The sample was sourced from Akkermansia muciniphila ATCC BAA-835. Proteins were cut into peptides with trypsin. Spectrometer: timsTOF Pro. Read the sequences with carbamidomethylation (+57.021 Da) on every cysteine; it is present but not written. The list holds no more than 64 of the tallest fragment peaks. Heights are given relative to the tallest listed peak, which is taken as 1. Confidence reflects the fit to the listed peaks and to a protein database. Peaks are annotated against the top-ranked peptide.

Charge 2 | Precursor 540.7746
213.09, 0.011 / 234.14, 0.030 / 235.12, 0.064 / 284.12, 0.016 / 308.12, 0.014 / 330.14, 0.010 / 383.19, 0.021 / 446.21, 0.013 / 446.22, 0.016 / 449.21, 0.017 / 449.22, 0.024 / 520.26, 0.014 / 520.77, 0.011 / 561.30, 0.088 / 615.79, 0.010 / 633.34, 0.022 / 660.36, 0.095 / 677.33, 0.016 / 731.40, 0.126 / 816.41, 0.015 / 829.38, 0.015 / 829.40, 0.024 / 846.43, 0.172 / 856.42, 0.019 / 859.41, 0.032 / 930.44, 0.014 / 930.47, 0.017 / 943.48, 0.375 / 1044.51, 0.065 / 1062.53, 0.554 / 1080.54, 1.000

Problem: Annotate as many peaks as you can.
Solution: 235.12 b2 | 284.12 PDA internal | 330.14 y3-NH3 | 383.19 PDAV internal | 520.26 b5 | 561.30 y5 | 633.34 b6 | 660.36 y6 | 731.40 y7 | 829.40 y8-NH3 | 846.43 y8 | 943.48 y9 | 1080.54 parent

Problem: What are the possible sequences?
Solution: HPDAVITGDR (high)

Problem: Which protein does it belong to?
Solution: Alkyl sulfatase and related hydrolase-like protein (Amuc_2022, B2UP61), residues 432 to 441.